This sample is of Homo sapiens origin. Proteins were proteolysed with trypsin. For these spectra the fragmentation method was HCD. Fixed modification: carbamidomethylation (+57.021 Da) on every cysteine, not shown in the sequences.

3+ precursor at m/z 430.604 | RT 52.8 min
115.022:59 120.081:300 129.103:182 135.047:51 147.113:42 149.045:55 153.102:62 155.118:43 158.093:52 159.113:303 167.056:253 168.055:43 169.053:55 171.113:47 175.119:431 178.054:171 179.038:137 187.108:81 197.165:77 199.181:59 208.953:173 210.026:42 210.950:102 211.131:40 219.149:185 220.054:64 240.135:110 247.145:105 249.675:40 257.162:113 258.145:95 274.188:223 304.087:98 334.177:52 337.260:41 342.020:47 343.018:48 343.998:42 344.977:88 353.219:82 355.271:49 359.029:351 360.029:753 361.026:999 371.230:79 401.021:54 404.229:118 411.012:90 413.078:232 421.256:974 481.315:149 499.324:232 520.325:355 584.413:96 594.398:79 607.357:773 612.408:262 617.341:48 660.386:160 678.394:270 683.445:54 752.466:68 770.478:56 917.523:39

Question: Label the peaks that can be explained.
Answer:
imm(F) 120.081
y1-NH3 158.093
int. SV-CO 159.113
int. LG 171.113
y1 175.119
int. SV 187.108
y3²⁺ 211.131
int. VF-CO 219.149
int. LGS-H2O 240.135
int. VF 247.145
y2-NH3 257.162
int. LGS 258.145
y2 274.188
int. SVF 334.177
b3-H2O 337.260
b3 355.271
int. LLGS 371.230
y3-NH3 404.229
y3 421.256
b5-H2O 481.315
b5 499.324
y4 520.325
a6 584.413
b6-H2O 594.398
y5 607.357
b6 612.408
y6-H2O 660.386
y6 678.394
b7 683.445
b8-H2O 752.466
b8 770.478
y9-H2O 917.523

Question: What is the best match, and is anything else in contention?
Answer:
  KLLGSLASVFVR (confidence 0.99)